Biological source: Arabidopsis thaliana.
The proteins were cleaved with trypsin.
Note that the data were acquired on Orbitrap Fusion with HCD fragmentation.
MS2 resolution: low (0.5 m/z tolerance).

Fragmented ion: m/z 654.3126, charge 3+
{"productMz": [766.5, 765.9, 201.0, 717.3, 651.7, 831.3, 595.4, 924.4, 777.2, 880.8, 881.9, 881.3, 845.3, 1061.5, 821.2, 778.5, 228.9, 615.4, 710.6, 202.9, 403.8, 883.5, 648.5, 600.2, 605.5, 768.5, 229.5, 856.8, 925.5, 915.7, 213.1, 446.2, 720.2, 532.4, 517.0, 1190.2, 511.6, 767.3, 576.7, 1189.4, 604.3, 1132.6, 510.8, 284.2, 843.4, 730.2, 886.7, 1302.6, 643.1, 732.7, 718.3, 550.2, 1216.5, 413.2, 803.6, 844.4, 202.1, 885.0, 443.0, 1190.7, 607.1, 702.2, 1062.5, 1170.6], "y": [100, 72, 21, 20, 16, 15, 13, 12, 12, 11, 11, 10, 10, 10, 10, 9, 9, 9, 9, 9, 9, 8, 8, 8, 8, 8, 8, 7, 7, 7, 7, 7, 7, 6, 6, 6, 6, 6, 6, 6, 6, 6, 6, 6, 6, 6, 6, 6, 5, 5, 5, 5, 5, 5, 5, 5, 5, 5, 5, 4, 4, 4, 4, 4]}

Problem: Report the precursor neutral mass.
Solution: It is 1959.916 Da, since (m/z − 1.00728) × 3 gives that value.

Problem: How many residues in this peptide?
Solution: Residues: 18.

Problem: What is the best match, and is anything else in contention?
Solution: SITEPMLGAHFGDAIMDR - 99%

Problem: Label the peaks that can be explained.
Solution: 605.5 y5 | 720.2 y6 | 777.2 y7 | 924.4 y8 | 1061.5 y9 | 1132.6 y10 | 1189.4 y11 | 595.4 y11²⁺ | 1302.6 y12 | 651.7 y12²⁺ | 717.3 y13²⁺ | 765.9 y14²⁺ | 880.8 y16²⁺ | 201.0 b2 | 702.2 y6-H2O | 413.2 b4-H2O | 648.5 precursor-H2O³⁺ | 925.5 y8 iso1 | 1062.5 y9 iso1

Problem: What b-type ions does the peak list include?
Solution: b2.

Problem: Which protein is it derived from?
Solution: At5g38020 (At5g38020, Q84MB1), residues 320 to 337 (not unique: other genes encoding it, 2).